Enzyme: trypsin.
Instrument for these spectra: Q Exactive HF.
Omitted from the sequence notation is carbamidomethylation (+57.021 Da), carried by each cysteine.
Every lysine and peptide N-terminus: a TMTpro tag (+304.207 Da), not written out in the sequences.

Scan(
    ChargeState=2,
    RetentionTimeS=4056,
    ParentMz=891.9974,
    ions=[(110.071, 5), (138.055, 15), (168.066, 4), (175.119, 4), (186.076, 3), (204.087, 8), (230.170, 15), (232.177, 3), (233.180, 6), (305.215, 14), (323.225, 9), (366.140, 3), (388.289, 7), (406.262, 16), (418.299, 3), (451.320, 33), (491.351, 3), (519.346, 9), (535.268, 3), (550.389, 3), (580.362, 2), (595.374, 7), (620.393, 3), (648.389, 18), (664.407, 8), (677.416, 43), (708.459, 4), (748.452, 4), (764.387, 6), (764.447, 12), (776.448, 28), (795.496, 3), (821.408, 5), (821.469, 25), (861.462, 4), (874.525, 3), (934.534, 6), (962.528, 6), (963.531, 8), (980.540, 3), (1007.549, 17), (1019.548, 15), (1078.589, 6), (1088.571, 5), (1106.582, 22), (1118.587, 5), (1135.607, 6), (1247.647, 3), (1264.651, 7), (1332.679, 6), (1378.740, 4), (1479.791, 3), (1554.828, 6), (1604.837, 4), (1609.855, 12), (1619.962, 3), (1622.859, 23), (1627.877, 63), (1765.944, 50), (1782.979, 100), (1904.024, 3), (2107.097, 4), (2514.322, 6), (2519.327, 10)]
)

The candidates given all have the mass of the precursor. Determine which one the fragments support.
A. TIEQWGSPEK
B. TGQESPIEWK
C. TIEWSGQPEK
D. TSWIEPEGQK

(A)
Matching b and y ions: 16 for A, 3 for B, 10 for C and 3 for D.

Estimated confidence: 99%
Fragment matches:
- 305.215: tag ion
- 406.262: b1
- 451.320: y1
- 491.351: a2
- 519.346: b2
- 580.362: y2
- 620.393: a3
- 648.389: b3
- 677.416: y3
- 748.452: a4
- 764.447: y4
- 776.448: b4
- 821.469: y5
- 934.534: a5
- 962.528: b5
- 1007.549: y6
- 1019.548: b6
- 1078.589: a7
- 1088.571: b7-H2O
- 1106.582: b7
- 1118.587: y7-NH3
- 1135.607: y7
- 1264.651: y8
- 1332.679: b9
- 1782.979: precursor